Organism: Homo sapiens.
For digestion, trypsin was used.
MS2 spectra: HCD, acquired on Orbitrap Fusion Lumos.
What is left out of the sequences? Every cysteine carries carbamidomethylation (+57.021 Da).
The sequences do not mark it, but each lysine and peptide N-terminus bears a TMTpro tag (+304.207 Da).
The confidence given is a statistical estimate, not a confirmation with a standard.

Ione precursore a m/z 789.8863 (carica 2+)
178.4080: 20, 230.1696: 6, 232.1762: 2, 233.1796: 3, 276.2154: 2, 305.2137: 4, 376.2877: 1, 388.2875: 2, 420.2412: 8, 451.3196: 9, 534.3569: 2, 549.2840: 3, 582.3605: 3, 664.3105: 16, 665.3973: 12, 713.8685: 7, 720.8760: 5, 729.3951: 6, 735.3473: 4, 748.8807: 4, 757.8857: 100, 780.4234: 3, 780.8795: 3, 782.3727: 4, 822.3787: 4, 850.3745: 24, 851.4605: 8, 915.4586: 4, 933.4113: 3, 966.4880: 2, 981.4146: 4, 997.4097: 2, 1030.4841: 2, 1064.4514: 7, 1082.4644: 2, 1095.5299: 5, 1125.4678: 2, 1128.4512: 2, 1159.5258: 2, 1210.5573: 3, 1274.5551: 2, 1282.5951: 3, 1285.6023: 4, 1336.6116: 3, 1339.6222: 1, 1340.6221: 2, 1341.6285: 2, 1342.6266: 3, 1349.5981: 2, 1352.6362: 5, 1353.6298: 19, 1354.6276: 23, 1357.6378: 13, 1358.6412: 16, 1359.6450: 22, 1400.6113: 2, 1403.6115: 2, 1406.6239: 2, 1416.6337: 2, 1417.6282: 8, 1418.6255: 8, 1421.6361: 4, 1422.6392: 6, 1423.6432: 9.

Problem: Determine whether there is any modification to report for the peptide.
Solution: The answer is yes: oxidation on M6.

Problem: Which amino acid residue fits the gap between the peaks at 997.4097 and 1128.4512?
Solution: For a gap of 131.0415, the match is methionine (M), with residue mass 131.0405.

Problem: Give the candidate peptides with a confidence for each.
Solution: DEDADM[Oxidation]MK
Confidence: 95%

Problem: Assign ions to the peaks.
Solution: cleaved tag at 305.2137, b1 at 420.2412, y1 at 451.3196, b2 at 549.2840, y2 at 582.3605, b3 at 664.3105, y3-CH4SO at 665.3973, y3 at 729.3951, b4 at 735.3473, precursor-CH4SO 2+ at 757.8857, y4-CH4SO at 780.4234, precursor-H2O 2+ at 780.8795, a5 at 822.3787, b5 at 850.3745, y5-CH4SO at 851.4605, y5 at 915.4586, b6-CH4SO at 933.4113, y6-CH4SO at 966.4880, b6 at 997.4097, y6 at 1030.4841, b7-CH4SO at 1064.4514, y7-CH4SO at 1095.5299, b7 at 1128.4512, y7 at 1159.5258

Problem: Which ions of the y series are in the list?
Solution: y1, y2, y3, y5, y6 and y7.